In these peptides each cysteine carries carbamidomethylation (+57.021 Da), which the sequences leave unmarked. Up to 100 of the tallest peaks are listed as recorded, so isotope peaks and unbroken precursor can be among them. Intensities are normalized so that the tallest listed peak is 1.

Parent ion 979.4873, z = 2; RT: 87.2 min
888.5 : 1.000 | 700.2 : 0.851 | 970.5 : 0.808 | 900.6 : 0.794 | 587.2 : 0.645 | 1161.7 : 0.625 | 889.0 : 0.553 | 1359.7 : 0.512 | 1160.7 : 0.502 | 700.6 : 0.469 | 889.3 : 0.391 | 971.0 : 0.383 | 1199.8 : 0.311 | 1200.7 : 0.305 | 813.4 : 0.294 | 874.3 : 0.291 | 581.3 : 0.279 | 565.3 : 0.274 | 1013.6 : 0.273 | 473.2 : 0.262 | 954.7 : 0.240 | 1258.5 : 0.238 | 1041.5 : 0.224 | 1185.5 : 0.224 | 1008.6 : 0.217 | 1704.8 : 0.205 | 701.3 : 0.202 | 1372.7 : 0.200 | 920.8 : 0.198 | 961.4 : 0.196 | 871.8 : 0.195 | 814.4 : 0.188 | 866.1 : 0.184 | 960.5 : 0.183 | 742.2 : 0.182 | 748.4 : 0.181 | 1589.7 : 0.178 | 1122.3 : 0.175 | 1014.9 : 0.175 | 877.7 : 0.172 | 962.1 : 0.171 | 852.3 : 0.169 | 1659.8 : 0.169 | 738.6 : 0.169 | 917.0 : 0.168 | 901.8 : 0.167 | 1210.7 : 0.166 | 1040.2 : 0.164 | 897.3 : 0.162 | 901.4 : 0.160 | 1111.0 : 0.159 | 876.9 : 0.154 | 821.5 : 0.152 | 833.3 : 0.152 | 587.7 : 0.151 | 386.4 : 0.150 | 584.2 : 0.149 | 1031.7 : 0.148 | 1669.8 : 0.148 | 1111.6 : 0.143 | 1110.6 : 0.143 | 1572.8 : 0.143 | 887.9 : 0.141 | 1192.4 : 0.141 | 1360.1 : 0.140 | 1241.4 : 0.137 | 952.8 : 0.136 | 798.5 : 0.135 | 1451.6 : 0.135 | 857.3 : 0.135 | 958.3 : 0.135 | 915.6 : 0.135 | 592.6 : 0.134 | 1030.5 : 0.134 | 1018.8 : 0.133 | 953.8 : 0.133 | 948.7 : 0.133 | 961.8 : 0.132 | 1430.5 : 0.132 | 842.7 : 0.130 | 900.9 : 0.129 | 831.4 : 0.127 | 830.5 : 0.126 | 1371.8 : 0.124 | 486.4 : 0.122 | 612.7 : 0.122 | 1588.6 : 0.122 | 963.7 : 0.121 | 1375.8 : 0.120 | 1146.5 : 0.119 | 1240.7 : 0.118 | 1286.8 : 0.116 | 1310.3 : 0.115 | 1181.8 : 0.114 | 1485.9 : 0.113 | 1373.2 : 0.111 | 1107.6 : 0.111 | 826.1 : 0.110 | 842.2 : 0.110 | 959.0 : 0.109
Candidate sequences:
1. NLAAGTACGELSILNSNPR | 99%
Modifications: only the fixed ones
Mass error: -4.4 ppm
Share of listed intensity explained: 32%
Cleavages seen: 13 of 18
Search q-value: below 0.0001
Organism: Prymnesium parvum
Order taken from the database: N1-L2, G5-T6, G9-E10, N17-R19
Assignments: y4 (473.2), y5 (587.2), y6 (700.2), y7 (813.4), y8 (900.6), y9 (1013.6), y11 (1199.8), y12 (1359.7), y13 (1430.5), y15 (1588.6), y16 (1659.8), y16(2+) (830.5), y17(2+) (866.1), b13 (1258.5), b14 (1371.8), b16 (1572.8), b7-H2O (581.3), b8-NH3 (742.2), b11-NH3 (1041.5), b13-H2O (1240.7), b17-NH3 (1669.8), p-H2O(2+) (970.5), y7 M+1 (814.4)

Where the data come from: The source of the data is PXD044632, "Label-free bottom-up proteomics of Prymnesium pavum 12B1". Source species: Prymnesium parvum. The sample: strain: 12B1; material: lyophilized cell pellet; extract: tryptic peptides (urea/SDS lysate). Proteins were digested with trypsin. Spectra were acquired by CID fragmentation; the instrument was Orbitrap Fusion. Fragment tolerance: 0.5 m/z.